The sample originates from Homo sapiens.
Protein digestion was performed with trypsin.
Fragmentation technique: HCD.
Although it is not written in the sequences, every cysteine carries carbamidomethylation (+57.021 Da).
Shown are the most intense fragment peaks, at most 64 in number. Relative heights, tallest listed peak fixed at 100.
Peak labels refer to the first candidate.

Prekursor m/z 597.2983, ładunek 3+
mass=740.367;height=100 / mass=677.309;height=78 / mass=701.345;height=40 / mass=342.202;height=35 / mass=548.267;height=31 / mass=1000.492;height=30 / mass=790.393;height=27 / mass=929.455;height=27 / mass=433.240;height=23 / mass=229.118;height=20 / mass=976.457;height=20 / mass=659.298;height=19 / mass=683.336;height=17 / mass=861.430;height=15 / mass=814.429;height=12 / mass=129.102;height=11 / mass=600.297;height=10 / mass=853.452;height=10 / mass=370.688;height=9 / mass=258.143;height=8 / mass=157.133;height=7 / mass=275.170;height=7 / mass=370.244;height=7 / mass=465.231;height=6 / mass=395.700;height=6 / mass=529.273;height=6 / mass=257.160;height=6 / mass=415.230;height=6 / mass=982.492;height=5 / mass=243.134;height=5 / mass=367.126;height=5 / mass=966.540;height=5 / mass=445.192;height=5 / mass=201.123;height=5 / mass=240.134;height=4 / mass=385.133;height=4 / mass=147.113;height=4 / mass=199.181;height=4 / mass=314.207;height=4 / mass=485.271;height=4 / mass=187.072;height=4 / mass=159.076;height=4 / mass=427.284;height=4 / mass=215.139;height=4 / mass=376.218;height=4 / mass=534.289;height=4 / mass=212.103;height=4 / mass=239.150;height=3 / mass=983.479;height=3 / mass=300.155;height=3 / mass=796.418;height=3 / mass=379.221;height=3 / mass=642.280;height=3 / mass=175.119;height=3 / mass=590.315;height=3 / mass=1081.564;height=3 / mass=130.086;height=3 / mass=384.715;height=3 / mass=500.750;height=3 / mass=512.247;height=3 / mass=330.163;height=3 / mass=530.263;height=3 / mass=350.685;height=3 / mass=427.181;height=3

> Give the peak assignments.
- y1 +K, 147.113
- y2 +Q, 275.170
- y3 +T, 376.218
- y4 +G, 433.240
- y5 +D, 548.267
- y6 +E, 677.309
- y7 +I, 790.393
- y7^2+, 395.700
- y8 +A, 861.430
- y9 +D, 976.457
- b2 +KQ, 257.160
- b3 +L, 370.244
- b4 +N(+0.98), 485.271
- b5 +D, 600.297
- b6 +T, 701.345
- b7 +L, 814.429
- b8 +D, 929.455
- b8^2+, 465.231
- b9 +A, 1000.492
- b9^2+, 500.750
- y1-H2O, 129.102
- y1-NH3, 130.086
- y2-NH3, 258.143
- y4-H2O, 415.230
- y6-H2O, 659.298
- b2-H2O, 239.150
- b2-NH3, 240.134
- b6-H2O, 683.336
- b7-H2O, 796.418
- int(GT), 159.076
- int(DA), 187.072
- int(LN(+0.98)-CO), 201.123
- int(TL), 215.139
- int(LN(+0.98)), 229.118
- int(IE), 243.134
- int(LDA), 300.155
- int(DTL), 330.163
- int(LN(+0.98)DT), 445.192

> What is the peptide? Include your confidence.
KQLN(+0.98)DTLDAIEDGTQK [99%]

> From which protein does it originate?
Transmembrane emp24 domain-containing protein 6 (TMED6, Q8WW62), residues 153 to 168.

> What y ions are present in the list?
y1, y2, y3, y4, y5, y6, y7, y8 and y9.

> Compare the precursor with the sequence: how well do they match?
m/z calculated: 597.2987. Resulting error: -0.6 ppm.

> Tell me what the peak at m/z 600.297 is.
Ion b5 is the peak at m/z 600.297: the first 5 residues (KQLND), charge 1+.